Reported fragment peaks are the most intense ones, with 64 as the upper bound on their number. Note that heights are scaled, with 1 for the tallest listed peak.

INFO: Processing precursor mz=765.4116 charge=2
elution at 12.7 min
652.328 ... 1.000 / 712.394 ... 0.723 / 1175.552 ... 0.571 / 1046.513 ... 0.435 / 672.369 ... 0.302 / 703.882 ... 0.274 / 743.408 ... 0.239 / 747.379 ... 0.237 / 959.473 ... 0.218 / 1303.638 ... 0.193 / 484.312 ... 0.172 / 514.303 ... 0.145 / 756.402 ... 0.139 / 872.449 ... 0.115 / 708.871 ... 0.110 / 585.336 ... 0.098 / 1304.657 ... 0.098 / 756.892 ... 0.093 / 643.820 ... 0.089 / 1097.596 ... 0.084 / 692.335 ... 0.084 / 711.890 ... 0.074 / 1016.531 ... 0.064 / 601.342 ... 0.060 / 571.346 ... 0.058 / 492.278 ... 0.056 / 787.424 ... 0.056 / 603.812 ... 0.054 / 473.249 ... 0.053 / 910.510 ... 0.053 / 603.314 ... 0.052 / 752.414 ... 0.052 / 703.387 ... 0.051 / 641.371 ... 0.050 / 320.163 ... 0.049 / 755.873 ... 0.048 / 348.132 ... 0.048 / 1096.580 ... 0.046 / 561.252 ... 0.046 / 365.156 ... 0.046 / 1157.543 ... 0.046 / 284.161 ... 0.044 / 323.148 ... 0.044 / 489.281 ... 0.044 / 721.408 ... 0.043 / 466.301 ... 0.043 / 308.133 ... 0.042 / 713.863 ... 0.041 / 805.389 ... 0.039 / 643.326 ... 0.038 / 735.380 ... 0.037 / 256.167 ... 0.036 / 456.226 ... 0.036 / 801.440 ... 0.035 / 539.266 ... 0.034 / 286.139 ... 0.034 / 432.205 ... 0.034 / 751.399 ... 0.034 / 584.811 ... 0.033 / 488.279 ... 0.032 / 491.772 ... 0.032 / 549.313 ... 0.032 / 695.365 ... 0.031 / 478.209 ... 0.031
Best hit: LIKESSEASAPLER
Match confidence: 99%
Calculated monoisotopic mass: 1528.8097 Da
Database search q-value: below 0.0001
Stretches of unproven order: P11-R14
Marked peaks: {"466.30": "b4-H2O", "473.25": "b9(2+)", "484.31": "b4", "514.30": "y4", "571.35": "b5", "585.34": "y5", "643.33": "y12-H2O(2+)", "643.82": "y12-NH3(2+)", "652.33": "y12(2+)", "672.37": "y6", "708.87": "y13(2+)", "743.41": "y7", "756.40": "parent-H2O(2+)", "756.89": "parent-NH3(2+)", "787.42": "b7", "872.45": "y8", "959.47": "y9", "1016.53": "b10", "1046.51": "y10", "1157.54": "y11-H2O", "1175.55": "y11", "1303.64": "y12"}

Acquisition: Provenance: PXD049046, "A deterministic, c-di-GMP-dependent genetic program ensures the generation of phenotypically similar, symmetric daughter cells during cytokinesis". The biological source of the sample is Myxococcus xanthus. Conditions of this sample: material: cells; treatment: biotin 100 µM and cephalexin 35 µg/ml; time: 4 h; medium: 1% CTT liquid medium; extract: streptavidin enrichment of biotinylated proteins, on-bead tryptic digest. Protease for the digest: trypsin. These are HCD spectra acquired on Orbitrap Exploris 480.